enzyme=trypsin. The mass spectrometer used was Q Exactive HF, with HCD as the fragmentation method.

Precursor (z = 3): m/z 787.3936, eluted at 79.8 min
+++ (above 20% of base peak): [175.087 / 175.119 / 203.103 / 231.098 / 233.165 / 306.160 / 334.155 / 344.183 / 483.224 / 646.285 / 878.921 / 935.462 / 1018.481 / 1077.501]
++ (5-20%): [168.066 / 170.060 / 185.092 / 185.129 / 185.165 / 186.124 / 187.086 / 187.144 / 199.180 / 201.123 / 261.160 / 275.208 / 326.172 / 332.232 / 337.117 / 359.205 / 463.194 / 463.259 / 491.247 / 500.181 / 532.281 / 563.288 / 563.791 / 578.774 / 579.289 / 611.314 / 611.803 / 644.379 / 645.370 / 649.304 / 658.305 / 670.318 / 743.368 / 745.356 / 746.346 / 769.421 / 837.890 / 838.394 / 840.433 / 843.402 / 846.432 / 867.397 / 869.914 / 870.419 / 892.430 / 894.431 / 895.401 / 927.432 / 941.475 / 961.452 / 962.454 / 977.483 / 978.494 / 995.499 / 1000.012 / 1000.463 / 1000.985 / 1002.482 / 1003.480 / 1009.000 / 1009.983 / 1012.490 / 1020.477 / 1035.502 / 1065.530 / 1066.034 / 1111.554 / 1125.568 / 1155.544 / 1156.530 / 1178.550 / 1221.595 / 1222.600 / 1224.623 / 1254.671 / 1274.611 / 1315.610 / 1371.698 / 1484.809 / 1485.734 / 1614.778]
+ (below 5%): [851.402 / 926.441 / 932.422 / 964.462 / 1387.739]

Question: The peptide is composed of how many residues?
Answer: 21 residues.

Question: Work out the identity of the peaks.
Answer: 275.208 = y2 | 332.232 = y3 | 483.224 = y4 | 646.285 = y5 | 745.356 = y6 | 892.430 = y7 | 1020.477 = y8 | 1077.501 = y9 | 1178.550 = y10 | 1315.610 = y11 | 658.305 = y11^2 | 1485.734 = y13 | 743.368 = y13^2 | 1614.778 = y14 | 843.402 = y15^2 | 878.921 = y16^2 | 935.462 = y17^2 | 1009.000 = y18^2 | 1065.530 = y19^2 | 231.098 = b2 | 344.183 = b3 | 491.247 = b4 | 649.304 = y11-H2O^2 | 869.914 = y16-H2O^2 | 870.419 = y16-NH3^2 | 926.441 = y17-H2O^2 | 326.172 = b3-H2O | 203.103 = a2 | 463.259 = a4 | 185.129 = int. IA | 186.124 = int. GK | 233.165 = int. LF-CO | 261.160 = int. LF | 337.117 = int. C[+47.9847]GK | 500.181 = int. YC[+47.9847]GK | 1066.034 = y19^2 iso1

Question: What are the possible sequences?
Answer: TELFIAAEGIHTGQFVYC[+47.9847]GKK
Estimated probability: 90%

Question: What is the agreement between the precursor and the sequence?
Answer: Using the theoretical m/z of 787.3912, one obtains an error of +3.0 ppm.

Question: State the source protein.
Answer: Large ribosomal subunit protein uL2 (RPL8, P62917), residues 73 to 93.